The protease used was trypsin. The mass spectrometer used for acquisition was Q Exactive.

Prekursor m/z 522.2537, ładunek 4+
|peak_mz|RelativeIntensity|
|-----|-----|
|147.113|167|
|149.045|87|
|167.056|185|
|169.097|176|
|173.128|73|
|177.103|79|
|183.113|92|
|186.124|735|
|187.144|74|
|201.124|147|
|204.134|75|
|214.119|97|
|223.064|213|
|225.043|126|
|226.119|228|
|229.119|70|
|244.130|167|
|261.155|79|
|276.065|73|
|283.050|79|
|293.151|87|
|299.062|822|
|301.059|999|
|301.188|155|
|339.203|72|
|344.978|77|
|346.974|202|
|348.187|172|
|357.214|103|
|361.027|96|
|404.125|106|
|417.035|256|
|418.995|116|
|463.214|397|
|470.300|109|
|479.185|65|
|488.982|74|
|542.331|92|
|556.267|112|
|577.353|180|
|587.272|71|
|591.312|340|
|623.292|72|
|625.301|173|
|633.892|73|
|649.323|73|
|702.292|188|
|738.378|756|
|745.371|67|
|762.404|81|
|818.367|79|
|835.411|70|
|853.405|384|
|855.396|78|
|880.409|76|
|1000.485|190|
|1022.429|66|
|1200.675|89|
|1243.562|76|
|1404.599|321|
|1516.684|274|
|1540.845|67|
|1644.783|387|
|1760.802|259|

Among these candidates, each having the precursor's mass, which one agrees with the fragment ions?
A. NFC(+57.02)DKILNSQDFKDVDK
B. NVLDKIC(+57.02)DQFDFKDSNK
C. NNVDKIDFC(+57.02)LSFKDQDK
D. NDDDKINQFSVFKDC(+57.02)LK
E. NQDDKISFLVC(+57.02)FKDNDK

Best fit: B

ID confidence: 99%
Peak identities: y6 at 738.38; a2 at 186.12; y4 at 463.21; y13 at 1644.78; y7 at 853.41; y5 at 591.31; y12 at 1516.68; y8 at 1000.49; y11++ at 702.29; y3 at 348.19; y2-NH3 at 244.13; y1 at 147.11; LD-CO internal at 201.12; y9-NH3++ at 556.27; LDKI internal at 470.30; C(+57.02)DQ internal at 404.13; LDK internal at 357.21; b2 at 214.12; y2 at 261.16; y10 at 1243.56; y14++ at 880.41; C(+57.02)D internal at 276.07; y14+++ at 587.27; y7-H2O at 835.41; LD internal at 229.12